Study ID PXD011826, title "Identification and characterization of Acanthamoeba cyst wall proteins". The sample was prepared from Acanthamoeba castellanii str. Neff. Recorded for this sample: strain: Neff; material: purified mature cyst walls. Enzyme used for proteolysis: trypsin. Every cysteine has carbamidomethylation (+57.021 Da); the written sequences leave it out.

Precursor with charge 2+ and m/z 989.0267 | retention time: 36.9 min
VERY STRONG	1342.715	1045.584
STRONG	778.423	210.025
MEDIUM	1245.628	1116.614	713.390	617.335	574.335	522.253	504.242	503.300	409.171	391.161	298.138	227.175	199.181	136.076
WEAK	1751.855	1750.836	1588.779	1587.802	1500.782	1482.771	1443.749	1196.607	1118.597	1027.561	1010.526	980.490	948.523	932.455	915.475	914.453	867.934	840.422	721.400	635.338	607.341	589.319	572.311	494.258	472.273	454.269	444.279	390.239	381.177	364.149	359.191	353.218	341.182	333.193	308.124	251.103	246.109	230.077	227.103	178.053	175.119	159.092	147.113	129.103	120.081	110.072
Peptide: LIYSGTPEAPGIGFAGLWK 0.99
Mods: none; Elemental formula: C95H141N21O25; Calculated mass: 1976.0407 Da; Error: -1.0 ppm; Bonds covered: 14 of 18; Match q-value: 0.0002; From protein: Mitochondrial phosphate transporter, putative (ACA1_173800, L8HHN8); Position in protein: 264-282; Taxon: Acanthamoeba castellanii; Residues the ladder does not order: P7-E8, G11-I12, G16-L17
Peak labels: F immonium = 120.081; y_1-H2O = 129.103; Y immonium = 136.076; y_1 = 147.113; W immonium = 159.092; a_2 = 199.181; int PE = 227.103; b_2 = 227.175; int SGT = 246.109; int YS = 251.103; int PEA = 298.138; int YSG = 308.124; y_2 = 333.193; b_3 = 390.239; int YSGT = 409.171; y_4 = 503.300; y_5 = 574.335; a_6 = 607.341; b_6-H2O = 617.335; b_6 = 635.338; y_14-H2O++ = 713.390; y_6 = 721.400; y_7 = 778.423; b_9-H2O = 914.453; b_9 = 932.455; y_9 = 948.523; y_10 = 1045.584; y_11 = 1116.614; y_13 = 1342.715; y_14 = 1443.749; y_15-H2O = 1482.771; y_15 = 1500.782; y_16 = 1587.802